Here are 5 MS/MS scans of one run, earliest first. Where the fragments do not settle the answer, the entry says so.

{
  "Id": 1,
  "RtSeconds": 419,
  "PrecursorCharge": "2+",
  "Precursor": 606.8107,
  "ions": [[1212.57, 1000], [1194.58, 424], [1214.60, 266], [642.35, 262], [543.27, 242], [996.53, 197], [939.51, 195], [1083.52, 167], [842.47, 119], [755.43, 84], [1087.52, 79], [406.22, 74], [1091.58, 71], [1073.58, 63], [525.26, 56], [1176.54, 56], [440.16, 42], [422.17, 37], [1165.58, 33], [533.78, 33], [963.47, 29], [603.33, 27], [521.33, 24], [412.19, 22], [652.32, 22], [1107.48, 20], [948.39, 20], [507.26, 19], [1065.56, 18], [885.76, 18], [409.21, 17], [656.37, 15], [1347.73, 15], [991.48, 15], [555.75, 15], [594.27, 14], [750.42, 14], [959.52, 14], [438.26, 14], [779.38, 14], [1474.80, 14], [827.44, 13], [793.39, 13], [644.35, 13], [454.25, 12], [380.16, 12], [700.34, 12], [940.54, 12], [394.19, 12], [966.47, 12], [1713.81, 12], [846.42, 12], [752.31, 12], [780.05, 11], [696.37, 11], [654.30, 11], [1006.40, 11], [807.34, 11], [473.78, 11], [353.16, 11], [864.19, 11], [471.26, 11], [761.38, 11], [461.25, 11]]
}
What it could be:
  ESGPSIVHRKC - 99%
Molecular formula: C50H85N17O16S; Observed mass: 1211.607 Da
Identified fragments:
- 406.22: y3
- 461.25: y8-H2O++
- 521.33: VHRK internal
- 533.78: y10-NH3++
- 543.27: y4
- 642.35: y5
- 652.32: b7-H2O
- 755.43: y6
- 842.47: y7
- 939.51: y8
- 996.53: y9
- 1065.56: y10-H2O
- 1073.58: b10-H2O
- 1091.58: b10

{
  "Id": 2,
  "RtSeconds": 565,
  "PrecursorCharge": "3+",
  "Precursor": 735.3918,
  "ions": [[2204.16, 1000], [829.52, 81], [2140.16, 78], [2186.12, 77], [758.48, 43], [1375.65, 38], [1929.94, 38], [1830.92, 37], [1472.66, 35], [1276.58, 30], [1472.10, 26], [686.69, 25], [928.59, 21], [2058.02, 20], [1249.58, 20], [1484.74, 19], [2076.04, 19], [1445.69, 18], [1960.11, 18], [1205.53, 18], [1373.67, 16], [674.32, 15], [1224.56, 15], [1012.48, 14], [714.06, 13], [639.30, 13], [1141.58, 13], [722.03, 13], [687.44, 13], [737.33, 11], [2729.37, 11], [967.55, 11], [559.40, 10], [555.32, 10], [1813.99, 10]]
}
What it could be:
  DEETVRKAM(+15.99)EAVAAQGKVKK - 90%
Molecular formula: C92H162N28O32S; Protein: Phosphoglycerate mutase 1 (Pgam1, Q9DBJ1); Taxon: Mus musculus; Observed mass: 2203.154 Da
Identified fragments:
- 559.40: y5
- 687.44: y6
- 714.06: precursor-CH4SO+++
- 758.48: y7
- 829.52: y8
- 928.59: y9
- 1205.53: b10
- 1276.58: b11
- 1375.65: b12
- 1830.92: b17
- 1929.94: b18
- 1960.11: y18
- 2204.16: precursor

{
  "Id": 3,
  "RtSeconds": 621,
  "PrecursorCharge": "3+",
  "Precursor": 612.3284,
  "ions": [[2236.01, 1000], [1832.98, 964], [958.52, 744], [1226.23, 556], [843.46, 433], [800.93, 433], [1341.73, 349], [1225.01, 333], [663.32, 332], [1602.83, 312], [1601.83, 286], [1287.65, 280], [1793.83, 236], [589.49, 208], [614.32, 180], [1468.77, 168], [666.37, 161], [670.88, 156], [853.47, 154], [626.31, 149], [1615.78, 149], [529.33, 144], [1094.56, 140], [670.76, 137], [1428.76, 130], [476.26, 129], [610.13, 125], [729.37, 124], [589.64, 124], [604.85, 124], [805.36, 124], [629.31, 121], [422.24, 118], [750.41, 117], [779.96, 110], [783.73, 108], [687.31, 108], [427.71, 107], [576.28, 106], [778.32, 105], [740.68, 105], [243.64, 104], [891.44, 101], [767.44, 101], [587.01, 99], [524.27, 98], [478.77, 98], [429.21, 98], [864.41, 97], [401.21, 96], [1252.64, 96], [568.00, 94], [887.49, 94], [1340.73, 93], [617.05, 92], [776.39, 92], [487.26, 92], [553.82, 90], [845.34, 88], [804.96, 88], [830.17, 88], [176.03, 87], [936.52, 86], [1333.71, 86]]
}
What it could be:
  PHPYPALTPEQKKELS - 90%
Molecular formula: C84H131N21O25; Protein: Fructose-bisphosphate aldolase A (Aldoa, P05064); Taxon: Mus musculus; Observed mass: 1833.963 Da
Identified fragments:
- 476.26: y4
- 663.32: b6
- 670.88: y12++
- 776.39: b7
- 800.93: y14++
- 843.46: y7-H2O
- 958.52: y8
- 1340.73: y12

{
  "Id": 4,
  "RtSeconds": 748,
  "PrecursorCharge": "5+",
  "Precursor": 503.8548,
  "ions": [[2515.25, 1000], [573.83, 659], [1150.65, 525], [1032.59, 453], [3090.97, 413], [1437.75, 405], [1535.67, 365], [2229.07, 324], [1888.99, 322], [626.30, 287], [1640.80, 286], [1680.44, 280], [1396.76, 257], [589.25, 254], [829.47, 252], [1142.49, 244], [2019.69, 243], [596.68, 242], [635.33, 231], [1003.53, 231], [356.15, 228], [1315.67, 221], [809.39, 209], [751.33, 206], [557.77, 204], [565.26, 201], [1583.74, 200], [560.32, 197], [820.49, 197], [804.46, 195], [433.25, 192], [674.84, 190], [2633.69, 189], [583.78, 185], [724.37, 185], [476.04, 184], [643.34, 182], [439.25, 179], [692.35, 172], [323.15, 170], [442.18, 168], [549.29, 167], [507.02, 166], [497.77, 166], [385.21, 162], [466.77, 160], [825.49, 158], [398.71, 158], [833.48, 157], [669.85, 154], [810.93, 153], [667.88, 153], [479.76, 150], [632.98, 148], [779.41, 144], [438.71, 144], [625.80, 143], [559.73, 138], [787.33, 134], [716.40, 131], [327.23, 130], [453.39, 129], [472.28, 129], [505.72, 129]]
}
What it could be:
  ERCAQYKKDGADFAKWRCVLK - 75%
Observed mass: 2514.238 Da
Identified fragments:
- 442.18: b4-H2O
- 466.77: y7++
- 625.80: b11++
- 643.34: y16+++
- 751.33: b6
- 804.46: y6
- 1150.65: y9
- 1583.74: b14

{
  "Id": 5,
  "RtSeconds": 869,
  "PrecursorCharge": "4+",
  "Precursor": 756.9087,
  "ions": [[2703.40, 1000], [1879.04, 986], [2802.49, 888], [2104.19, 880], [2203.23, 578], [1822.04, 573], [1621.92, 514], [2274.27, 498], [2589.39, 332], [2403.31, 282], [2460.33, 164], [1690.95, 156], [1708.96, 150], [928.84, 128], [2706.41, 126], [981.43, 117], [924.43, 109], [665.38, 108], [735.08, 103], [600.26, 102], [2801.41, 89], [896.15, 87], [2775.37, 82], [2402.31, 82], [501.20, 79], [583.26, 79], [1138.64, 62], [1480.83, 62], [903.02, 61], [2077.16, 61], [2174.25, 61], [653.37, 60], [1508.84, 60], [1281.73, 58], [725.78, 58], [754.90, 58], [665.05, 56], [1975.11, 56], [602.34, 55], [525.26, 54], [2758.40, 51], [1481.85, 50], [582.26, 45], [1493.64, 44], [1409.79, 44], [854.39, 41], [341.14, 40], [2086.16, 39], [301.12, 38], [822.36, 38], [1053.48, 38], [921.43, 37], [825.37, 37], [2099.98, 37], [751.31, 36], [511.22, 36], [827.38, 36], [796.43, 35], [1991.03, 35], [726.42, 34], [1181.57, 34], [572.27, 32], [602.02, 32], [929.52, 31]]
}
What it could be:
  LHKRKQSVEERARQRLRSSMEESAI - 35%
Observed mass: 3023.606 Da
Identified fragments:
- 2460.33: b20-NH3
- 2589.39: b21-NH3

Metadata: Taxon: Mus musculus. The peptides were measured without protease digestion. These spectra were measured on timsTOF Pro.